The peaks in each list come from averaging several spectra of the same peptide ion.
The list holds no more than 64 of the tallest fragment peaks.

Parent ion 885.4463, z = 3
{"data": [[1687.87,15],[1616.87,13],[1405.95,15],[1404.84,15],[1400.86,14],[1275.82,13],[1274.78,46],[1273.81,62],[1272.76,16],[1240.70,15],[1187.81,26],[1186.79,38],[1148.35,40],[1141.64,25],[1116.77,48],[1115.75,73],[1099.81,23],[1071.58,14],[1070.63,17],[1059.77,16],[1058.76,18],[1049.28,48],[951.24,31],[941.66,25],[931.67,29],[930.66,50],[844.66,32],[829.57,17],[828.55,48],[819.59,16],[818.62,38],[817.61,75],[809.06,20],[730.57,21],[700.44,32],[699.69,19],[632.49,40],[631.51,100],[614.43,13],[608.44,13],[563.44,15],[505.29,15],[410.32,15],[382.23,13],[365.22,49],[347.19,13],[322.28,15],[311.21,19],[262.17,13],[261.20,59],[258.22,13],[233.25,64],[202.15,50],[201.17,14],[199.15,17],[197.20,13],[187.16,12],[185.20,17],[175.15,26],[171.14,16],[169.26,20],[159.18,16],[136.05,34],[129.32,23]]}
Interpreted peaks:
175.15 y1
233.25 a2
261.20 b2
347.19 y3
700.44 y6
809.06 y15++
828.55 y8
829.57 y8 iso1
844.66 y16++
941.66 y9
951.24 y18++
1049.28 y20++
1070.63 y10
1071.58 y10 iso1
1099.81 y21++
1141.64 y11
1148.35 y22++
1240.70 b24++
1272.76 y12
1400.86 y13
1616.87 y15
1687.87 y16
Possible sequences: {"FLVPTPVNVASEQMAELGAHSETAR": "very high, 99%"}
Modifications: none | Calculated monoisotopic mass: 2653.3170 Da

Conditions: The sample was obtained from Zea mays. The method of fragmentation was HCD. MS2 resolution: low (0.5 m/z tolerance).